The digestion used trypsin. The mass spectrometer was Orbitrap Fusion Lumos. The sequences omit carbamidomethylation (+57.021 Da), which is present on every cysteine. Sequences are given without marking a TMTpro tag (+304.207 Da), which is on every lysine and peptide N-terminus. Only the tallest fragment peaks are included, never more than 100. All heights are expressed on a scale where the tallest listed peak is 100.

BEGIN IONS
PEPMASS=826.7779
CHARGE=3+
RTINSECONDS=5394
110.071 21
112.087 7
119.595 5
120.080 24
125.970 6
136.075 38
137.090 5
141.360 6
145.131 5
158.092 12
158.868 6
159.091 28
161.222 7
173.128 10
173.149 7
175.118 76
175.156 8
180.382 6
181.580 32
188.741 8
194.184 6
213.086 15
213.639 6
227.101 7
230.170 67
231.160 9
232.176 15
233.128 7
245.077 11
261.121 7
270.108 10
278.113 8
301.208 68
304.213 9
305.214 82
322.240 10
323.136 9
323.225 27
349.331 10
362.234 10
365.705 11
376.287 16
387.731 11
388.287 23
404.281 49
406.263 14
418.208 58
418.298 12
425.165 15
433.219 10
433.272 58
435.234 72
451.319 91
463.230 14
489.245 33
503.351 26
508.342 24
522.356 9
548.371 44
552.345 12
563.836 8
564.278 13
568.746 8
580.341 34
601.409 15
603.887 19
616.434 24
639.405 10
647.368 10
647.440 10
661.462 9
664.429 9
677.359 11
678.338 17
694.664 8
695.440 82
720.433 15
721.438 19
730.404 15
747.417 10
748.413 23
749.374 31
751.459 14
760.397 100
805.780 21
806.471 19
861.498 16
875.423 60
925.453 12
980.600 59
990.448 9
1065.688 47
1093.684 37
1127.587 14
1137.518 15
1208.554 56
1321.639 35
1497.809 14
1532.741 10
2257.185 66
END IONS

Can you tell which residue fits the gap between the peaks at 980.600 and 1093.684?
With a residue mass of 113.084, leucine or isoleucine (L/I) matches the gap of 113.084.

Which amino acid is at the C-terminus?
R (arginine).

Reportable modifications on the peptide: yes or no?
Yes, the peptide has oxidation on M10.

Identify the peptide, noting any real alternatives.
KENIIAFDDM[Oxidation]IEPYR
How sure: firm, 99%

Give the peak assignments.
760.397 → y6-CH4SO
305.214 → cleaved tag
175.118 → y1
435.234 → y3
875.423 → y7-CH4SO
980.600 → b3
418.208 → y3-NH3
1208.554 → y10-CH4SO
1065.688 → a4
136.075 → imm. Y
1093.684 → b4
1321.639 → y11-CH4SO
120.080 → imm. F
603.887 → b5^2+
1137.518 → y9-CH4SO
564.278 → y4
158.092 → y1-NH3
677.359 → y5
639.405 → b6^2+
990.448 → y8-CH4SO
112.087 → imm. R-NH3

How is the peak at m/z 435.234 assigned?
The identity of the m/z 435.234 peak is y3: the last 3 residues (PYR), charge 1+.

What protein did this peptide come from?
Solute carrier family 12 member 2 (Slc12a2, P55012), residues 1091 to 1105.

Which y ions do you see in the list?
y1, y3, y4 and y5.

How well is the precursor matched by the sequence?
theoretical_mz=826.7780; error=-0.1 ppm.